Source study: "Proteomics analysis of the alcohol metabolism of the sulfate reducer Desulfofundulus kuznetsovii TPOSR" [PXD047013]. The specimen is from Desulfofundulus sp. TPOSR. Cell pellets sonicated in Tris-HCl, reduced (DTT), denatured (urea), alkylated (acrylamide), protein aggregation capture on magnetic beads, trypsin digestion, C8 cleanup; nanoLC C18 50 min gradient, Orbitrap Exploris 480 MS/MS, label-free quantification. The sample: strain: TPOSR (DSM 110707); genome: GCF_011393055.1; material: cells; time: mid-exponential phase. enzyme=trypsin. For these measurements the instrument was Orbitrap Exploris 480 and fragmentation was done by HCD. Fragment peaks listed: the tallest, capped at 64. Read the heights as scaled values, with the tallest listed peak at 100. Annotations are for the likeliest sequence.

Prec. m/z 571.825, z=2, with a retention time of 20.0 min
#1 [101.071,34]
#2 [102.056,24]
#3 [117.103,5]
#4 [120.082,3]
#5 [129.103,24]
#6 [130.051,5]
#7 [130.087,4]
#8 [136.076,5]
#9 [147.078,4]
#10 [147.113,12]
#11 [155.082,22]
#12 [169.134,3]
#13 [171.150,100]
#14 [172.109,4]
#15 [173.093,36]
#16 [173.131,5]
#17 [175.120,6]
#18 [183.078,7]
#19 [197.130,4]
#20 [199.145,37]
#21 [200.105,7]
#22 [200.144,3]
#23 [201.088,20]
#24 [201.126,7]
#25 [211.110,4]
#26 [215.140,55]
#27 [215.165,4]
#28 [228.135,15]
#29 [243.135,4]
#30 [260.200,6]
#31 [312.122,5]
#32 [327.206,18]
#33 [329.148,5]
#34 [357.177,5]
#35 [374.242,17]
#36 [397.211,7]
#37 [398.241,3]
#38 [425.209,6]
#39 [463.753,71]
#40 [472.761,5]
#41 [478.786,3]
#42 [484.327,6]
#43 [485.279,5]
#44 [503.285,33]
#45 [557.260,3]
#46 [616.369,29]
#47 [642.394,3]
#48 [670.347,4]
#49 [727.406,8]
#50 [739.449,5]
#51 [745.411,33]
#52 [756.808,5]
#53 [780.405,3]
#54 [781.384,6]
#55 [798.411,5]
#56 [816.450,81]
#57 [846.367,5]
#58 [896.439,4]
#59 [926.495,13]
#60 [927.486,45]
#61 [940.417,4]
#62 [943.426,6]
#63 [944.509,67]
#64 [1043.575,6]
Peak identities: 101.071 Q immonium, 102.056 E immonium, 129.103 y1-H2O, 130.087 y1-NH3, 147.113 y1, 171.150 a2, 172.109 internal-QA-CO, 173.093 internal-AE-CO, 183.078 internal-AE-H2O, 199.145 b2, 200.105 internal-QA, 201.088 internal-AE, 215.140 internal-EI-CO, 228.135 internal-VQ, 243.135 internal-EI, 260.200 y2, 327.206 b3, 329.148 internal-QAE, 357.177 internal-IEN, 374.242 y3, 398.241 b4, 463.753 y8-H2O²⁺, 472.761 y8²⁺, 485.279 y4-H2O, 503.285 y4, 616.369 y5, 727.406 y6-H2O, 745.411 y6, 816.450 y7, 926.495 y8-H2O, 927.486 y8-NH3, 944.509 y8, 1043.575 y9
Top hit: VVQAEIENLK (0.99)
Share of listed intensity explained: 84%
Bond coverage: 9 of 9
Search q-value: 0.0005
Measured neutral mass: 1141.635 Da